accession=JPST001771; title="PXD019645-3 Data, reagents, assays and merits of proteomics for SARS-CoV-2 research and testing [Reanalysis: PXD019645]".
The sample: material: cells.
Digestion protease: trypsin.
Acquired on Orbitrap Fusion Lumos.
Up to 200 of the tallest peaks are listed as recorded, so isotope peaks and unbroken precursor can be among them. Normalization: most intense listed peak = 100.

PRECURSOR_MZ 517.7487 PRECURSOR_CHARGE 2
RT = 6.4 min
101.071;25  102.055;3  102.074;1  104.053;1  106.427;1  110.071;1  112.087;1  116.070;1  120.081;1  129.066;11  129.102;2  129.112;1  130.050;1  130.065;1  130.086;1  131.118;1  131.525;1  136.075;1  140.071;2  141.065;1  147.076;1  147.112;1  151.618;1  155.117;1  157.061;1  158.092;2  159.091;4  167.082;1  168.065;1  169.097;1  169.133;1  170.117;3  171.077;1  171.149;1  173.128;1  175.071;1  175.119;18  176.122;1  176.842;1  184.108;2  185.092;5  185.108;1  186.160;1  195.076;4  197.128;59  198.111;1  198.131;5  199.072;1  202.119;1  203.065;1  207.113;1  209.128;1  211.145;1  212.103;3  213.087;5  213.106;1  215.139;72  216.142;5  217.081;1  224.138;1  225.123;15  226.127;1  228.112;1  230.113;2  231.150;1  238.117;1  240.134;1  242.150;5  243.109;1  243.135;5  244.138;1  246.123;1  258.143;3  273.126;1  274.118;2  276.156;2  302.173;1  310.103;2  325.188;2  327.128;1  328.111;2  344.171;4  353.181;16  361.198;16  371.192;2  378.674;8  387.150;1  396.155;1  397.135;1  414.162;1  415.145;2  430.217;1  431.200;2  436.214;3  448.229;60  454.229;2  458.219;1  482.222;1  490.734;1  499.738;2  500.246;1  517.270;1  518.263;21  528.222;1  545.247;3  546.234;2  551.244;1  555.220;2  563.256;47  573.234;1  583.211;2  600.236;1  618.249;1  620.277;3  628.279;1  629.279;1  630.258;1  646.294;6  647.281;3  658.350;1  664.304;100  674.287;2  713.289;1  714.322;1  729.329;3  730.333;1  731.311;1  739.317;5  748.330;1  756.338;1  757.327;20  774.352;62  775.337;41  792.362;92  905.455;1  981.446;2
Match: EIQTDSWR
Match confidence: very high, 99%
Mods: none | Formula: C44H67N13O16 | Calculated monoisotopic mass: 1033.4829 Da | Cleavages seen: 7 of 7 | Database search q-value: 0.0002 | Precursor neutral mass: 1033.483 Da
Marked peaks: y_1 = 175.119 | y_2 = 361.198 | y_3 = 448.229 | y_4 = 563.256 | y_5 = 664.304 | y_6 = 792.362 | y_7 = 905.455 | b_2 = 243.135 | b_3 = 371.192 | y_1-NH3 = 158.092 | y_2-NH3 = 344.171 | y_3-H2O = 430.217 | y_3-NH3 = 431.200 | y_4-H2O = 545.247 | y_4-NH3 = 546.234 | y_4-H2O²⁺ = 273.126 | y_5-H2O = 646.294 | y_5-NH3 = 647.281 | y_6-H2O = 774.352 | y_6-NH3 = 775.337 | b_2-H2O = 225.123 | b_3-H2O = 353.181 | b_4-H2O = 454.229 | a_1 = 102.055 | a_2 = 215.139 | int. DS-CO = 175.071 | int. TD-H2O = 199.072 | int. QT-CO = 202.119 | int. DS = 203.065 | int. QT-H2O = 212.103 | int. TD = 217.081 | int. QT = 230.113 | int. IQ = 242.150 | int. SW-CO = 246.123 | int. SW = 274.118 | immonium Q = 101.071 | immonium R-NH3 = 112.087 | immonium R = 129.112 | immonium W = 159.091 | immonium Q M+1 = 102.074 | y_1 M+1 = 176.122 | int. QT-H2O M+1 = 213.106 | a_2 M+1 = 216.142 | b_2-H2O M+1 = 226.127 | b_2 M+1 = 244.138